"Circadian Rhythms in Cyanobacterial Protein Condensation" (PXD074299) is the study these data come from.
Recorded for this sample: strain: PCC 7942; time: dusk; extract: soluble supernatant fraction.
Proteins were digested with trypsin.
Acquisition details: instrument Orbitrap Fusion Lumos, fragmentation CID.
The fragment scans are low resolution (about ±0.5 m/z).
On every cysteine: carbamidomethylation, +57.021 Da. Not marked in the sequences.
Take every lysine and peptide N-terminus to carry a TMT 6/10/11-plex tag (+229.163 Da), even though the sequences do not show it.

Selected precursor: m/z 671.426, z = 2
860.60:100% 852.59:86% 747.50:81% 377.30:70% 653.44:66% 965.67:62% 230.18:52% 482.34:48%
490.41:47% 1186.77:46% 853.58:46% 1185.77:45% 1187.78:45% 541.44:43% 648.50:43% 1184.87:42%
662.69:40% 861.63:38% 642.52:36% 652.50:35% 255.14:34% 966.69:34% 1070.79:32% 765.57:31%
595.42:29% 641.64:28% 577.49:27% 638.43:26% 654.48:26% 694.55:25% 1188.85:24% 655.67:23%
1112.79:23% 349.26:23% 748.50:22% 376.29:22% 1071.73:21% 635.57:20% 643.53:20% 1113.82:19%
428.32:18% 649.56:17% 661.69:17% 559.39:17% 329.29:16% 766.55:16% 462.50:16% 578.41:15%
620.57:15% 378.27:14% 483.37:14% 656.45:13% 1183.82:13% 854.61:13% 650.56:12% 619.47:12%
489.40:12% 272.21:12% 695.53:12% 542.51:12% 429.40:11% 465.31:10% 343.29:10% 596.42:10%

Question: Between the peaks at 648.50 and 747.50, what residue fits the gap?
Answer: The gap amounts to 99.00; the matching residue is valine (V) at residue mass 99.07.

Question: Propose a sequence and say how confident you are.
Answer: FLSAVLPLPR [99%]

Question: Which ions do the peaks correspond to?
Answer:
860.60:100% [b6] 852.59:86% [y8] 747.50:81% [b5] 377.30:70% [b1] 653.44:66% [?] 965.67:62% [y9] 230.18:52% [?] 482.34:48% [y4]
490.41:47% [b2] 1186.77:46% [?] 853.58:46% [y8 iso1] 1185.77:45% [?] 1187.78:45% [?] 541.44:43% [?] 648.50:43% [b4] 1184.87:42% [?]
662.69:40% [parent-18^2] 861.63:38% [b6 iso1] 642.52:36% [?] 652.50:35% [?] 255.14:34% [?] 966.69:34% [y9 iso1] 1070.79:32% [b8] 765.57:31% [y7]
595.42:29% [y5] 641.64:28% [?] 577.49:27% [b3] 638.43:26% [?] 654.48:26% [?] 694.55:25% [y6] 1188.85:24% [?] 655.67:23% [?]
1112.79:23% [?] 349.26:23% [a1] 748.50:22% [?] 376.29:22% [?] 1071.73:21% [b8 iso1] 635.57:20% [?] 643.53:20% [?] 1113.82:19% [?]
428.32:18% [?] 649.56:17% [b4 iso1] 661.69:17% [?] 559.39:17% [b3-18] 329.29:16% [?] 766.55:16% [y7 iso1] 462.50:16% [a2] 578.41:15% [?]
620.57:15% [?] 378.27:14% [b1 iso1] 483.37:14% [?] 656.45:13% [?] 1183.82:13% [?] 854.61:13% [?] 650.56:12% [?] 619.47:12% [?]
489.40:12% [?] 272.21:12% [y2] 695.53:12% [y6 iso1] 542.51:12% [?] 429.40:11% [?] 465.31:10% [y4-17] 343.29:10% [?] 596.42:10% [y5 iso1]

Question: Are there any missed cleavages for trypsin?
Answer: No.